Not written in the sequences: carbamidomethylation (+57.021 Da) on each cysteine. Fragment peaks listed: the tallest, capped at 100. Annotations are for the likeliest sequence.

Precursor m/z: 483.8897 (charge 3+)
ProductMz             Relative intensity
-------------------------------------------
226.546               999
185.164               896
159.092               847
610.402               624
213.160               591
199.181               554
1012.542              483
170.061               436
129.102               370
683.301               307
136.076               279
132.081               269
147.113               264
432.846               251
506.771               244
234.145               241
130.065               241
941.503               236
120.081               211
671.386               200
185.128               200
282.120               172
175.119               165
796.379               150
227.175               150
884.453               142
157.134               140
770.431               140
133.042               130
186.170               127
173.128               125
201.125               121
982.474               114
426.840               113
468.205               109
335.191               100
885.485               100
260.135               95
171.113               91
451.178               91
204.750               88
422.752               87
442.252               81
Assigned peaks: 129.10 [y1-H2O+] | 136.08 [immonium Y] | 147.11 [y1+] | 159.09 [immonium W] | 234.15 [y2+] | 282.12 [internal SGH] | 468.21 [b4+] | 683.30 [y6+] | 796.38 [y7+] | 982.47 [y8+]
Top candidate: WSGHWLGDNYSK
Conf.: strong, 90%
PTMs: none
Calculated mass: 1448.6473 Da
Explained intensity: 25%
Cleavages seen: 5 of 11
Observed mass: 1448.647 Da
Looks chimeric with: LVLIAGNCPPLRK [z=3] - 213.16 [b2+] | 610.40 [y5+] | 770.43 [y6+] | 941.50 [y8+] | 1012.54 [y9+]

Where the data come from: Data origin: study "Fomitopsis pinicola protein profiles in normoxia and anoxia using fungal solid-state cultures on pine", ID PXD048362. Taxonomy: Fomitopsis pinicola. Proteins run briefly into SDS-PAGE, excised as a single band, trypsin digested; peptides analysed by LC-MS/MS on an Orbitrap (Q-Exactive HF / Exploris 480). Proteolysis: trypsin. Recorded on Orbitrap Exploris 480.